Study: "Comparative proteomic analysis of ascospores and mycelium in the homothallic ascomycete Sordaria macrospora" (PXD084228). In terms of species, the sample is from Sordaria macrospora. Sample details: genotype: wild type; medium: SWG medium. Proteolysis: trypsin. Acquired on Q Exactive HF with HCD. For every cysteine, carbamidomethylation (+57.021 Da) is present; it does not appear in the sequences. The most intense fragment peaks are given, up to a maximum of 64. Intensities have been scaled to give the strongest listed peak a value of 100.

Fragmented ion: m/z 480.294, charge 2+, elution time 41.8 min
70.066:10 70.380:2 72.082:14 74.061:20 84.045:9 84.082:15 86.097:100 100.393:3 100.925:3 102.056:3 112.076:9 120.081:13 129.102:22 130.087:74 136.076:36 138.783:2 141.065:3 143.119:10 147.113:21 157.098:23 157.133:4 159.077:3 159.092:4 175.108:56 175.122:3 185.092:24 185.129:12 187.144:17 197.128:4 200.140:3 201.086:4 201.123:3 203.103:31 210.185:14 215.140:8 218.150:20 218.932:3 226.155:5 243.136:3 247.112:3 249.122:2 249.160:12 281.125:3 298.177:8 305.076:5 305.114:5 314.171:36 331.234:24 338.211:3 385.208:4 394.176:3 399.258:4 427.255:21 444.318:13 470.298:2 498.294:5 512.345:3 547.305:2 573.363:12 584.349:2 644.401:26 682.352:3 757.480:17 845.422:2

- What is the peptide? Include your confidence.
  1. TTLAEILAK (prob. 99%)

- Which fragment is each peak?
  imm L/I 86.097, y1-NH3 130.087, a2 175.108, internal LAE 314.171, b2 203.103, y6 644.401, y3 331.234, b2-H2O 185.092, y1-H2O 129.102, y1 147.113, internal LAEI 427.255, a1 74.061, y2 218.150, y7 757.480, internal TL-CO 187.144, imm K-NH3 84.082, y4 444.318, internal LA 185.129, y5 573.363, imm E-H2O 84.045, internal TL 215.140, b3-H2O 298.177, internal TL-H2O 197.128, internal LA-CO 157.133, internal AE 201.086, y2-H2O 200.140, internal EI 243.136, y2-NH3 201.123, imm E 102.056

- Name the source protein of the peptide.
  Phosphoribulokinase/uridine kinase domain-containing protein (SMACR_05577, A0A8S8ZCX4), residues 42 to 50.

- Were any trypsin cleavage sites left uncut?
  It has none.